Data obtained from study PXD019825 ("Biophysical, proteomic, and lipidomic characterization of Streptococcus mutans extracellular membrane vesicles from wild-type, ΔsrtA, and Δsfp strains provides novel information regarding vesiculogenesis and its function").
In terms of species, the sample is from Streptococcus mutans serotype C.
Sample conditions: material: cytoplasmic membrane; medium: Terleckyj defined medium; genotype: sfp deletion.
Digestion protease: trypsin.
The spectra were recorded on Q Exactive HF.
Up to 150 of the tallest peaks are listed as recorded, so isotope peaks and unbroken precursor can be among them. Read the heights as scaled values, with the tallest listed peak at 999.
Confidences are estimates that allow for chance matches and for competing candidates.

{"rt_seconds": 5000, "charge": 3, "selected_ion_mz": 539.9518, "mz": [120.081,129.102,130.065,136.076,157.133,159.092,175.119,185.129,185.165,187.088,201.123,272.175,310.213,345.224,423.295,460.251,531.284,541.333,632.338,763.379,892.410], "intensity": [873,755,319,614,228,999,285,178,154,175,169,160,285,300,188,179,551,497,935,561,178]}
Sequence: KIADIWQMTADAVR [fairly high]
PTMs: none | Chemical formula: C71H116N20O21S | Monoisotopic mass: 1616.8345 Da | Precursor mass error: -0.6 ppm | Share of listed intensity explained: 49% | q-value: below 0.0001 | Protein: Carbamoyl phosphate synthase large chain (carB, Q8DUP3) | Location: 494-507 | Neutral mass: 1616.834 Da
Peaks accounted for: 157.133 = int(IA-CO), 159.092 = imm W, 175.119 = y1, 185.129 = int(IA), 345.224 = y3, 460.251 = y4, 531.284 = y5, 632.338 = y6, 763.379 = y7